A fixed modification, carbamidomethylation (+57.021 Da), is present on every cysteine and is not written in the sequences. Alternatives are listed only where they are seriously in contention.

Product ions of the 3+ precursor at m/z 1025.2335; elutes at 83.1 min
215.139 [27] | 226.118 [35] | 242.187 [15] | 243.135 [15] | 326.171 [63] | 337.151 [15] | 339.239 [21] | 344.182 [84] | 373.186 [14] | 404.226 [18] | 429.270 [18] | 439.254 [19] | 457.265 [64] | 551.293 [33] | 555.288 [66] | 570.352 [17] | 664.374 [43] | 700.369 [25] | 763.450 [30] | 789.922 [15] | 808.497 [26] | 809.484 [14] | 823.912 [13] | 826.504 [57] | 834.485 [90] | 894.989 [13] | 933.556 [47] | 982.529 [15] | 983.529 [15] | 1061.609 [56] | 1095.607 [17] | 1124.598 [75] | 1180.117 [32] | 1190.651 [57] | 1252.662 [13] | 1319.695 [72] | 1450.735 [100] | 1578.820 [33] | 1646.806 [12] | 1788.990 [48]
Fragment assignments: 404.226 (y4+); 551.293 (y5+); 664.374 (y6+); 763.450 (y7+); 834.485 (y8+); 933.556 (y9+); 1061.609 (y10+); 1190.651 (y11+); 1319.695 (y12+); 1450.735 (y13+); 1578.820 (y14+); 789.922 (y14++); 894.989 (y16++); 1124.598 (y20++); 1252.662 (y22++); 215.139 (b2+); 344.182 (b3+); 457.265 (b4+); 570.352 (b5+); 826.504 (b7+); 1180.117 (y21-NH3++); 326.171 (b3-H2O+); 439.254 (b4-H2O+); 808.497 (b7-H2O+); 809.484 (b7-NH3+); 429.270 (a4+); 226.118 (int QP); 242.187 (int LK); 243.135 (int EL); 339.239 (int PLK); 373.186 (int PQF)
Best match: LTELLKQPQFSPLKMEEQVAVIFAGTR
ID confidence: confident
PTMs: none | Theoretical neutral mass: 3072.6682 Da | Share of listed intensity explained: 84% | Cleavages seen: 17 of 26 | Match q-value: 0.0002 | Neutral mass: 3072.679 Da | Residues the ladder does not order: L1-T2, K6-Q7, P8-S11, P12-L13, A24-R27

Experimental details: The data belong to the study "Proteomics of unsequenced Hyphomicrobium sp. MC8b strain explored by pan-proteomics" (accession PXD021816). Sample origin: Hyphomicrobium sp. MC8b. Sample details: strain: MC8b; material: cells; medium: mineral minimal medium; time: exponential phase; genome: PRJEB40967. The proteins underwent trypsin digestion. Acquisition instrument: Q Exactive HF.